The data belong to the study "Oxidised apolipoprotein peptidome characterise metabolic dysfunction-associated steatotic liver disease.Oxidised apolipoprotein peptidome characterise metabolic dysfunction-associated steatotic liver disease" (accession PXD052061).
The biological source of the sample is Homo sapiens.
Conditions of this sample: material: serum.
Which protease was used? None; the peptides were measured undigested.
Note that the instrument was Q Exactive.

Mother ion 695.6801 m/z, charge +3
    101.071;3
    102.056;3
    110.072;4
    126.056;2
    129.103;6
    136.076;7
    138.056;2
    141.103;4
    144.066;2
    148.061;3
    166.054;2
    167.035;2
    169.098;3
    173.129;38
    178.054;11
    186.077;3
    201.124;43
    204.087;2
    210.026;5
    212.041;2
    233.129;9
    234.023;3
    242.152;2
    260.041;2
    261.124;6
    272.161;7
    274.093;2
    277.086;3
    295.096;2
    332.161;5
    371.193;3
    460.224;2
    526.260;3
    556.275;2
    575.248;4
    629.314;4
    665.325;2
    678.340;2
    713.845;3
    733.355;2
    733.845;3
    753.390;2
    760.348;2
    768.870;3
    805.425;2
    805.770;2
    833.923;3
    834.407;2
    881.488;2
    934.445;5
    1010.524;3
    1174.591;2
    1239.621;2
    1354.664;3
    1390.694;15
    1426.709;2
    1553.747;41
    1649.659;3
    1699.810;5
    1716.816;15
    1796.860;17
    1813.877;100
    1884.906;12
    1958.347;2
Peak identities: 148.061 y1 +E, 526.260 y4 +HQL, 753.390 y6 +LN, 881.488 y7 +K, 1010.524 y8 +E, 1239.621 y10 +TQ, 1354.664 y11 +D, 1553.747 y13 +AQ, 1716.816 y14 +Y, 1813.877 y15 +P, 1884.906 y16 +A, 201.124 b2 +SL, 272.161 b3 +A, 371.193 y3-H2O, 733.355 y12-NH3 2+, 768.870 y13-NH3 2+, 1699.810 y14-NH3, 1796.860 y15-NH3, 934.445 y16-NH3 2+, 173.129 a2, 141.103 int AP-CO, 169.098 int AP, 233.129 int PY-CO, 242.152 int QL, 261.124 int PY, 332.161 int APY, 575.248 int PYAQD, 101.071 imm(Q), 102.056 imm(E), 110.072 imm(H), 136.076 imm(Y)
Suggested sequence: SLAPYAQDTQEKLNHQLE
Probability correct: 0.99
Modifications: none
Error: +0.5 ppm
Bond coverage: 11 of 17
Organism: Homo sapiens
Precursor neutral mass: 2084.018 Da